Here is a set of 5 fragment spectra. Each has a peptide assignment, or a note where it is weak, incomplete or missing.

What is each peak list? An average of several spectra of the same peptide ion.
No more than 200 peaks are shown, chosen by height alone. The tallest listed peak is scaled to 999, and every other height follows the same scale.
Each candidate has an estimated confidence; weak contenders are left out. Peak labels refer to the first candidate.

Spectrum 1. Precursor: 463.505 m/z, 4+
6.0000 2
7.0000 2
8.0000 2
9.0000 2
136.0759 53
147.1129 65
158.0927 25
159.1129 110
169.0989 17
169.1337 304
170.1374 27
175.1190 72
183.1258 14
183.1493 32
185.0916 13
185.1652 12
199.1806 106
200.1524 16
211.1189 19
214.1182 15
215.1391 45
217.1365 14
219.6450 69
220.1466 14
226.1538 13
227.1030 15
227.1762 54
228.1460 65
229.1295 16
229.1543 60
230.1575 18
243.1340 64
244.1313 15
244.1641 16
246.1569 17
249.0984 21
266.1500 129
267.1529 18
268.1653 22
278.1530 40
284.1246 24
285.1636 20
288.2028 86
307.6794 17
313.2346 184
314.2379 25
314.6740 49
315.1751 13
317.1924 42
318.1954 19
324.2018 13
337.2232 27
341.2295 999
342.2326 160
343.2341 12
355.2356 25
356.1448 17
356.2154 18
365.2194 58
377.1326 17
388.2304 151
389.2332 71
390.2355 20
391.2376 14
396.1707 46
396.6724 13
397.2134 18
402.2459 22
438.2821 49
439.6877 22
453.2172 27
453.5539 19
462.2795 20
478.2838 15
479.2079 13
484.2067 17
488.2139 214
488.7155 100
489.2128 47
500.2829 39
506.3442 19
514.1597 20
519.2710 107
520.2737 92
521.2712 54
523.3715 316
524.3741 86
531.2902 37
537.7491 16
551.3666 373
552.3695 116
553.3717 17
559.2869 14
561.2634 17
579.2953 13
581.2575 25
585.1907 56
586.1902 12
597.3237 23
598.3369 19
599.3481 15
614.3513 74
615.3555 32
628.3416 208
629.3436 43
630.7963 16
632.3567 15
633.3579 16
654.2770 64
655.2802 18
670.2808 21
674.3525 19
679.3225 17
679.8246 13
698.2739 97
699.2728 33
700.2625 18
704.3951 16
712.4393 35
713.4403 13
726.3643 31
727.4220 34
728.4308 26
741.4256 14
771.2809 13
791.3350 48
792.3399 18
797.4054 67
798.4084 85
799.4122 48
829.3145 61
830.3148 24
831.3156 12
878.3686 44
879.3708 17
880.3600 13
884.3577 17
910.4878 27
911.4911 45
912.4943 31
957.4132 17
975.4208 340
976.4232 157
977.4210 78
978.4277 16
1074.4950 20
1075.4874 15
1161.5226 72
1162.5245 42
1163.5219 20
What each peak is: y(1) +K = 147.1129 | y(2) +M = 278.1530 | b(2) +RA = 228.1460 | b(3) +L = 341.2295 | b(4) +P = 438.2821 | b(4)(2+) = 219.6450 | b(5) +L = 551.3666 | b(2)-17 = 211.1189 | b(3)-17 = 324.2018 | a(2) = 200.1524 | a(3) = 313.2346 | a(5) = 523.3715 | b(4)(2+)+i = 220.1466 | a(3)+i = 314.2379 | b(3)+i = 342.2326 | b(3)+2i = 343.2341 | a(5)+i = 524.3741 | b(5)+i = 552.3695 | b(5)+2i = 553.3717
Candidate: RALPLPVSVPSHC(diox)ALMK
Estimated probability: 0.85
Lower-ranked matches: something unlisted (confidence 0.15)
Protein match: Malonyl CoA-acyl carrier protein transacylase (fabD, P0AAI9)
Residues: 190-206
Taxon: Escherichia coli
Residues the ladder does not order: R1-A2, P6-L15

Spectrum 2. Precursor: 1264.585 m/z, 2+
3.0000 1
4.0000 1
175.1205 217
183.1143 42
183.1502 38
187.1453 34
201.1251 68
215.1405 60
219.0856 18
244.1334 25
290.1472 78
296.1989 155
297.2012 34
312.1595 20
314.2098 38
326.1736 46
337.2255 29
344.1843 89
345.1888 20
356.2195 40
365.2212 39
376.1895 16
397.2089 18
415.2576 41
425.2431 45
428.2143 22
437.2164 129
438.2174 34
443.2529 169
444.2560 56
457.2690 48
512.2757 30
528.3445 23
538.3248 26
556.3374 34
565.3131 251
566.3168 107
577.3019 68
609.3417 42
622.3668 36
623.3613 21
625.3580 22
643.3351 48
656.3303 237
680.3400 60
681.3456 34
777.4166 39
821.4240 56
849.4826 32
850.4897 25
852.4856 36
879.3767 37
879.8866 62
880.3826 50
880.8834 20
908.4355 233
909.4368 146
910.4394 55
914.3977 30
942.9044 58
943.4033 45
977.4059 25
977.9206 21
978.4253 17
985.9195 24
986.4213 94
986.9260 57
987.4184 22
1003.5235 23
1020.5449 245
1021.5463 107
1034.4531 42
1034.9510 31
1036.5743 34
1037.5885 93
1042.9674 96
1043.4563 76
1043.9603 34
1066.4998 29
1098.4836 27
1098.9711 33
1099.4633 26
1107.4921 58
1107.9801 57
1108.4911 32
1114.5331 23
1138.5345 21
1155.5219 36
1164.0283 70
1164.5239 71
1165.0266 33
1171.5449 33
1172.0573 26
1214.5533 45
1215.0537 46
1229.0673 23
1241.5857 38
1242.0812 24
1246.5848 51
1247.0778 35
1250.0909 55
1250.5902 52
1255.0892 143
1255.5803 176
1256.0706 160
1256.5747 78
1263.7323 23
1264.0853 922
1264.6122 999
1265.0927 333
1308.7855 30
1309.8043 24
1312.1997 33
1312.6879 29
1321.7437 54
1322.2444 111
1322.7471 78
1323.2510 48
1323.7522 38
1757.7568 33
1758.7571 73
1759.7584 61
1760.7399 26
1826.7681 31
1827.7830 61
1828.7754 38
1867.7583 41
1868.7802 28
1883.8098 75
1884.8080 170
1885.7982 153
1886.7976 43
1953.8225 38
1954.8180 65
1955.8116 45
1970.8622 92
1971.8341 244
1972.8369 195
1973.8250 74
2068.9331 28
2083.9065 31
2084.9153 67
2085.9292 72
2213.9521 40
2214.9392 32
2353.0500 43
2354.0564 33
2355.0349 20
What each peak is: y(1) +R = 175.1205 | y(2) +D = 290.1472 | y(3) +F = 437.2164 | y(4) +K = 565.3131 | y(5) +D = 680.3400 | y(7) +PM = 908.4355 | b(2) +VT = 201.1251 | b(3) +L = 314.2098 | b(4) +E = 443.2529 | b(5) +L = 556.3374 | y(18)-18(2+) = 977.9206 | y(21)-18(2+) = 1155.5219 | b(2)-18 = 183.1143 | b(3)-18 = 296.1989 | b(4)-18 = 425.2431 | b(5)-18 = 538.3248 | b(6)-18 = 625.3580 | a(4) = 415.2576 | a(5) = 528.3445 | internal-PID = 326.1736 | internal-TLE = 344.1843 | internal-LEL = 356.2195 | internal-PIDA = 397.2089 | internal-TLEL = 457.2690 | b(3)-18+i = 297.2012 | internal-TLE+i = 345.1888 | y(3)+i = 438.2174 | b(4)+i = 444.2560 | y(4)+i = 566.3168 | y(5)+i = 681.3456 | y(7)+i = 909.4368 | y(7)+2i = 910.4394 | y(18)-18(2+)+i = 978.4253
Candidate: VTLELSGCPIDANGFCPMDKFDR
Estimated probability: 0.90
Lower-ranked matches: -
Residues the ladder does not order: V1-T2, S6-C16, P17-M18

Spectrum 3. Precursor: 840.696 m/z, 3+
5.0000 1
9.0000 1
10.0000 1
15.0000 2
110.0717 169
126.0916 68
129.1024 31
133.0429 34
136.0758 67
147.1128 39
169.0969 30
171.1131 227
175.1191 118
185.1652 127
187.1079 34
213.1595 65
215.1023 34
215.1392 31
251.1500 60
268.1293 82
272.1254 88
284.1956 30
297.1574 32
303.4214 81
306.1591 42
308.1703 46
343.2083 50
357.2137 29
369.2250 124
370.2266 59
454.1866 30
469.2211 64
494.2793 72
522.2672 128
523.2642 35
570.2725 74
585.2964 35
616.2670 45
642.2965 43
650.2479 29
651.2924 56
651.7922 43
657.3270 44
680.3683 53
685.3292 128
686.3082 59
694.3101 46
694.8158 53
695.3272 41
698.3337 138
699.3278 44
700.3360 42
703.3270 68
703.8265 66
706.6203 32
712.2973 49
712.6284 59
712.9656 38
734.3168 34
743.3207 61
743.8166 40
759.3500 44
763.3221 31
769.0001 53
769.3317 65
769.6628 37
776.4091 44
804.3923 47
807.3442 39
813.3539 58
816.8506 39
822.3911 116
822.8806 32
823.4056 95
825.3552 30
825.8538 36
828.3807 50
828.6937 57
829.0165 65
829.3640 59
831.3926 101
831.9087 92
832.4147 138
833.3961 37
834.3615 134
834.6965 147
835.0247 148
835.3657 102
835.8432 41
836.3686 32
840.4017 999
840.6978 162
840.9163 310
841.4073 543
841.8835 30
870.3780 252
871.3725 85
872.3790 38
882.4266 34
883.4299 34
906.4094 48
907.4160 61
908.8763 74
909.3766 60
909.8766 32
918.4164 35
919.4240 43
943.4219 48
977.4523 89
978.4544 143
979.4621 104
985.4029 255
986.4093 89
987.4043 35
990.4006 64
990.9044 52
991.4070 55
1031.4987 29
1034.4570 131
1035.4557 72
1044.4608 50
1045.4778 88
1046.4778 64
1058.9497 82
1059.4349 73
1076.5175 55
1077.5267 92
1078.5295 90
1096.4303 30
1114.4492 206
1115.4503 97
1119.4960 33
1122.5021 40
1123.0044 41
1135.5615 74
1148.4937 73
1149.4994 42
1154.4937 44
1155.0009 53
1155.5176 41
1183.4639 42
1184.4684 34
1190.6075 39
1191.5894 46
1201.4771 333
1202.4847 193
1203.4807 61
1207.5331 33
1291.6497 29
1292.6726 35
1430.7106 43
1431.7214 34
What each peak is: y(1) +R = 175.1191 | y(2) +M = 306.1591 | y(3) +Y = 469.2211 | y(4) +T = 570.2725 | y(5) +Q = 698.3337 | y(6) +D = 813.3539 | y(7) +G = 870.3780 | y(8) +D = 985.4029 | y(9) +E = 1114.4492 | y(10) +S = 1201.4771 | y(19)(3+) = 769.3317 | b(2) +VD = 215.1023 | b(3) +G = 272.1254 | b(5) +LH = 522.2672 | b(6) +Y = 685.3292 | b(8) +FS = 919.4240 | b(9) +D = 1034.4570 | b(10) +N = 1148.4937 | b(14)(2+) = 825.8538 | y(9)-18 = 1096.4303 | y(10)-18 = 1183.4639 | y(14)-18(2+) = 835.8432 | y(17)-18(2+) = 1059.4349 | b(11)-18(2+) = 651.2924 | b(12)-18(2+) = 694.8158 | b(14)-18(2+) = 816.8506 | a(2) = 187.1079 | a(5) = 494.2793 | a(6) = 657.3270 | p(3+) = 840.6978 | internal-GL = 171.1131 | internal-LH = 251.1500 | internal-GLH = 308.1703 | Imm-H = 110.0717 | Imm-Y = 136.0758 | b(5)+i = 523.2642 | b(11)-18(2+)+i = 651.7922 | b(12)-18(2+)+i = 695.3272 | y(5)+i = 699.3278 | y(19)(3+)+i = 769.6628 | y(7)+i = 871.3725 | y(7)+2i = 872.3790 | y(8)+i = 986.4093 | y(8)+2i = 987.4043 | b(9)+i = 1035.4557 | y(9)+i = 1115.4503 | b(10)+i = 1149.4994 | y(10)-18+i = 1184.4684 | y(10)+i = 1202.4847 | y(10)+2i = 1203.4807
Candidate: VDGLHYFSDNK(carb)SEDGDQTYMR
Estimated probability: 0.99
Lower-ranked matches: -
Residues the ladder does not order: V1-D2, L4-H5, F7-S8

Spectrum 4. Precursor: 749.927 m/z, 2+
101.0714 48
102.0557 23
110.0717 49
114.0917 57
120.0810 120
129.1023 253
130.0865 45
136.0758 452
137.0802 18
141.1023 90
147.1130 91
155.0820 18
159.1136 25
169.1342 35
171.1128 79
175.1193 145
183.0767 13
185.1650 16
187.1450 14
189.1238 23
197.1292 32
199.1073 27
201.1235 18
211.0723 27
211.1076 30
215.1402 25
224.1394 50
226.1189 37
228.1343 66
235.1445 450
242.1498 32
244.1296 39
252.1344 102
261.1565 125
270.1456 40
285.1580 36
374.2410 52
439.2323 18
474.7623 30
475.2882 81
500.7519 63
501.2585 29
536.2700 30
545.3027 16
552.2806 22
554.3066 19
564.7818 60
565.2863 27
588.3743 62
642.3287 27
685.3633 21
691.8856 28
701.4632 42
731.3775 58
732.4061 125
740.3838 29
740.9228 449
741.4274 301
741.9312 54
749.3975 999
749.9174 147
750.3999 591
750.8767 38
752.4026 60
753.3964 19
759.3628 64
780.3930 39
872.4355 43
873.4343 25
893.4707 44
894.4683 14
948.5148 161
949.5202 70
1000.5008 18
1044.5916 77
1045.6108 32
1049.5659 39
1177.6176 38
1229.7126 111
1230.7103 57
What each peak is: y(1) +K = 147.1130 | y(2) +N = 261.1565 | y(3) +L = 374.2410 | y(4) +T = 475.2882 | y(5) +L = 588.3743 | y(6) +I = 701.4632 | y(9) +DEV = 1044.5916 | y(11) +GK = 1229.7126 | b(2) +(ac)-VQ = 270.1456 | y(1)-18 = 129.1023 | y(1)-17 = 130.0865 | y(2)-17 = 244.1296 | b(2)-18 = 252.1344 | b(5)-18 = 552.2806 | b(7)-18 = 780.3930 | b(8)-18 = 893.4707 | b(10)-18(2+) = 554.3066 | a(1) = 114.0917 | a(2) = 242.1498 | p-18(2+) = 740.9228 | Imm-Q = 101.0714 | Imm-E = 102.0557 | p-18(2+)+i = 741.4274 | p-18(2+)+2i = 741.9312 | b(8)-18+i = 894.4683 | y(9)+i = 1045.6108 | y(11)+i = 1230.7103
Candidate: (ac)-VQGKDEVILTLNK
Estimated probability: 0.60
Lower-ranked matches: VQGK(ac)DEVILTLNK (confidence 0.40)
Protein match: DNA-directed RNA polymerase subunit alpha (rpoA, P0A7Z4)
Residues: 92-104
Taxon: Escherichia coli

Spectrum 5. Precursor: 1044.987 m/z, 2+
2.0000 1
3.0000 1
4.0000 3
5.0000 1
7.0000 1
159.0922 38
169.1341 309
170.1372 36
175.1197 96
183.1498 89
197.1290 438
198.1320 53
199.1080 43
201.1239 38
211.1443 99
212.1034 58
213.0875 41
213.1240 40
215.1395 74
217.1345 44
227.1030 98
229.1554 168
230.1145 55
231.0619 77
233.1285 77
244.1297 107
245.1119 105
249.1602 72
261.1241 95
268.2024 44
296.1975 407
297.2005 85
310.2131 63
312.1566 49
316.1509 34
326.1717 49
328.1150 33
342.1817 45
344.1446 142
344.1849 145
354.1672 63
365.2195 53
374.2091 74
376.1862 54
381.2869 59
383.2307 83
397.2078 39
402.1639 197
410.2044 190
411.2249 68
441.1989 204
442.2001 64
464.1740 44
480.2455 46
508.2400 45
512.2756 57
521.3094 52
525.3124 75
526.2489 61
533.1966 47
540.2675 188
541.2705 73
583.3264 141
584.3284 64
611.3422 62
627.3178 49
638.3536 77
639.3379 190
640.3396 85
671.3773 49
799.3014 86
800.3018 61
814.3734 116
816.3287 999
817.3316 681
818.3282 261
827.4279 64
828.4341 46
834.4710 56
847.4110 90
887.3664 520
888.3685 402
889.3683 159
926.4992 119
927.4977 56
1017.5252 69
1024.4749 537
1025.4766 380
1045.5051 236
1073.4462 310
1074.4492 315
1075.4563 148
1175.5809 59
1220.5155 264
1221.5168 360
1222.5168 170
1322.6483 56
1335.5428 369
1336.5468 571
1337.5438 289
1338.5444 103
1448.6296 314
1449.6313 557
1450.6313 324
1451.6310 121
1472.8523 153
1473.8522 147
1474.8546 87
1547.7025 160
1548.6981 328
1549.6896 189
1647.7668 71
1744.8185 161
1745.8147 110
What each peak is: y(1) +R = 175.1197 | b(2) +DD = 231.0619 | b(3) +L = 344.1446 | b(4) +P = 441.1989 | b(5) +V = 540.2675 | b(6) +V = 639.3379 | a(3) = 316.1509 | a(5) = 512.2756 | a(6) = 611.3422 | Imm-W = 159.0922 | b(4)+i = 442.2001 | b(5)+i = 541.2705 | b(6)+i = 640.3396
Candidate: DDLPVVIDFWAPWCGPCR
Estimated probability: 0.90
Lower-ranked matches: -
Protein match: Thioredoxin 2 (trxC, P0AGG4)
Residues: 51-68
Taxon: Escherichia coli
Residues the ladder does not order: I7-C17

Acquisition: This sample is of Escherichia coli origin. The method of fragmentation was HCD.